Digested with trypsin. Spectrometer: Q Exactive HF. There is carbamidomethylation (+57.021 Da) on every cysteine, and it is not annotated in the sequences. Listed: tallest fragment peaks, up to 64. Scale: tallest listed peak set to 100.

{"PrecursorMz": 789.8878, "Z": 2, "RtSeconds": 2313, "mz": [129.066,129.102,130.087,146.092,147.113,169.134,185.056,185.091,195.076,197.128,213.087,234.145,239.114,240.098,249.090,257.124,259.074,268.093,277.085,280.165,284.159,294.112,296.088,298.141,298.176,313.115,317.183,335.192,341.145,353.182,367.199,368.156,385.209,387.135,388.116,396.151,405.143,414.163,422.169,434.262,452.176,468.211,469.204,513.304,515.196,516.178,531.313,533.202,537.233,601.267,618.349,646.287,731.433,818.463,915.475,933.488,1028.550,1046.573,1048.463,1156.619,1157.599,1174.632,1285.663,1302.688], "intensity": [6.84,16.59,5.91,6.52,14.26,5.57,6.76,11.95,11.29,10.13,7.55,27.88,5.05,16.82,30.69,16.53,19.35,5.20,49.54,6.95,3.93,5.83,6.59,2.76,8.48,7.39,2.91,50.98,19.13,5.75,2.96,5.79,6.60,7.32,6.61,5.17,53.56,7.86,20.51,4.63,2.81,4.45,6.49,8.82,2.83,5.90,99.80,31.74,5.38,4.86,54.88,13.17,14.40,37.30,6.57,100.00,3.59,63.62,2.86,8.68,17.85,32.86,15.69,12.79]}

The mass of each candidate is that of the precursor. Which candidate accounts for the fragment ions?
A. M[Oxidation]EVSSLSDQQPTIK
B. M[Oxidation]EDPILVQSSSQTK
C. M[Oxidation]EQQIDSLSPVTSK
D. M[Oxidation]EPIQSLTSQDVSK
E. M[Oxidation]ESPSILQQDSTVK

Pick C, M[Oxidation]EQQIDSLSPVTSK.

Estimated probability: 0.99
Fragment annotation:
147.113  y1
234.145  y2
335.192  y3
434.262  y4
531.313  y5
618.349  y6
731.433  y7
818.463  y8
933.488  y9
1046.573  y10
1174.632  y11
1302.688  y12
277.085  b2
405.143  b3
533.202  b4
646.287  b5
1048.463  b9
129.102  y1-H2O
130.087  y1-NH3
317.183  y3-H2O
513.304  y5-H2O
915.475  y9-H2O
1156.619  y11-H2O
1157.599  y11-NH3
1285.663  y12-NH3
213.087  b2-CH4SO
259.074  b2-H2O
341.145  b3-CH4SO
387.135  b3-H2O
388.116  b3-NH3
469.204  b4-CH4SO
515.196  b4-H2O
516.178  b4-NH3
249.090  a2
169.134  internal PV-CO
185.091  internal SP
197.128  internal PV
257.124  internal QQ
280.165  internal LSP-H2O
284.159  internal SPV
298.176  internal LSP
385.209  internal SLSP